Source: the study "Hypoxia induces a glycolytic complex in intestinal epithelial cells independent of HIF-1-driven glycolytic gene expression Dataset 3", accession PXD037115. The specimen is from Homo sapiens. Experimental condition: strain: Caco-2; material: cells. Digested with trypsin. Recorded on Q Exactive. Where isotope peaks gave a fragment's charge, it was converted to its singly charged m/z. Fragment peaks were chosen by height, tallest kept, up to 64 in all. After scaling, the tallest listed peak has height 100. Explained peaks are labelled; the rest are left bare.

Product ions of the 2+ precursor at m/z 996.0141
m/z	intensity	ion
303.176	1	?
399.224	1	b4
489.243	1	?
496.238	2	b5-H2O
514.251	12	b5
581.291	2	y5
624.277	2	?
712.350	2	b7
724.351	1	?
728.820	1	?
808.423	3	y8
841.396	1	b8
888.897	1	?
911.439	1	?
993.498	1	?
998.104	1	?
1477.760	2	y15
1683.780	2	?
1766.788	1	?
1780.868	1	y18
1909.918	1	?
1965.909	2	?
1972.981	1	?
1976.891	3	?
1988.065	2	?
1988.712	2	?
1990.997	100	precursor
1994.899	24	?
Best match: PITSDPTEATAVGAVEASFK
ID confidence: 90%
Could also be: -
PTMs: none; Elemental formula: C87H139N21O32; Monoisotopic mass: 1989.9895 Da; Mass error: +12.1 ppm; From protein: Pyruvate kinase PKM (PKM, P14618); Location: 403-422; Cleavage: one end was not made by the enzyme; Order not fixed by the main ion series: P1-I2, T3-S4, P6-T7, A9-V12, G13-V15, E16-K20